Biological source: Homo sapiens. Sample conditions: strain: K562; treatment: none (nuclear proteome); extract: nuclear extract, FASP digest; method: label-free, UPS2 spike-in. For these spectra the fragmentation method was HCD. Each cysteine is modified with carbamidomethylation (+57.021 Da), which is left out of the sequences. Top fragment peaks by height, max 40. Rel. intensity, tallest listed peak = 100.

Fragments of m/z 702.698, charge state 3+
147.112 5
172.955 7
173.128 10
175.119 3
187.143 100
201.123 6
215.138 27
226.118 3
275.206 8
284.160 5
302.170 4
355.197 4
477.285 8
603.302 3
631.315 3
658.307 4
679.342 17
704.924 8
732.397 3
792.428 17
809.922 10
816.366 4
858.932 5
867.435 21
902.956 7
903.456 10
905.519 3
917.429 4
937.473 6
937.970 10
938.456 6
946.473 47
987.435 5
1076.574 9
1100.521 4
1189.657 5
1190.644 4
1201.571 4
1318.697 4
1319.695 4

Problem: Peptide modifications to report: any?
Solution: Yes. Reportable: deamidation on N5.

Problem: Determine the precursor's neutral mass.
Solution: The neutral mass is 2105.072 Da, from (m/z − 1.00728) × 3.

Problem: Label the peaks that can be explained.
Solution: 147.112 y1 | 275.206 y2 | 477.285 y4 | 679.342 y6 | 792.428 y7 | 905.519 y8 | 1076.574 y10 | 1189.657 y11 | 1318.697 y12 | 809.922 y15²⁺ | 867.435 y16²⁺ | 902.956 y17²⁺ | 946.473 y18²⁺ | 631.315 y18³⁺ | 215.138 b2 | 302.170 b3 | 1201.571 b12 | 858.932 y16-NH3²⁺ | 937.473 y18-H2O²⁺ | 284.160 b3-H2O | 355.197 b4-H2O | 187.143 a2 | 173.128 int IS-CO | 201.123 int IS | 903.456 y17²⁺+i | 937.970 y18-H2O²⁺+i | 1319.695 y12+i

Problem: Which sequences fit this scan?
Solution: TISAN[Deamidated]GDKEIGNIISDAMKK
Certainty: 99%
Close rivals: none